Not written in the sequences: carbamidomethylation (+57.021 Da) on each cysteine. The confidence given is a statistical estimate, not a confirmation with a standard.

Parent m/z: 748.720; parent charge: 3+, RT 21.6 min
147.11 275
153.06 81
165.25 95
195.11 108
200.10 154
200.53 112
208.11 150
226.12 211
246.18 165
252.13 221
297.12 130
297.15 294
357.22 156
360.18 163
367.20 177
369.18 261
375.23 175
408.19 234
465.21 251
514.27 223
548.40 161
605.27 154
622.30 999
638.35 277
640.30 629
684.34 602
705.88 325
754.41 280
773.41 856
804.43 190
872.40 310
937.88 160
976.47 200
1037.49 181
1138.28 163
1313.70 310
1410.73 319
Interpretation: QPAQGSAPPPPVESKPTAEEVK [0.90]
PTMs: none; Elemental formula: C98H158N26O34; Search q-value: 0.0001; From protein: Protein LSM14 B-B (MMYC01_201981, A0A175WFB3); Protein positions: 143-164; Residues the ladder does not order: Q1-P2, Q4-A7, P11-K15, P16-E19
Annotation:
- y1, 147.11
- int(PP), 195.11
- int(AQ), 200.10
- b2-H2O, 208.11
- b2, 226.12
- y2, 246.18
- b3, 297.15
- y3-H2O, 357.22
- y3, 375.23
- b4-NH3, 408.19
- b5-NH3, 465.21
- b7-H2O, 622.30
- int(PPVESK), 638.35
- b7, 640.30
- y13^2, 705.88
- y14^2, 754.41
- y7, 773.41
- y12, 1313.70
- y13, 1410.73

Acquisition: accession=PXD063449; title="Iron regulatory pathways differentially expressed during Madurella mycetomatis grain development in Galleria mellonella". In terms of species, the sample is from Madurella mycetomatis. Experimental condition: strain: MM55; material: mycelia; treatment: iron limitation; time: 7 days; medium: iron-deplete yeast nitrogen base with glucose and glutamine, pH 6.5; extract: SDS lysate, FASP tryptic digest. The protein sample was treated with trypsin for digestion. Fragment spectra were generated by HCD and measured on Q Exactive.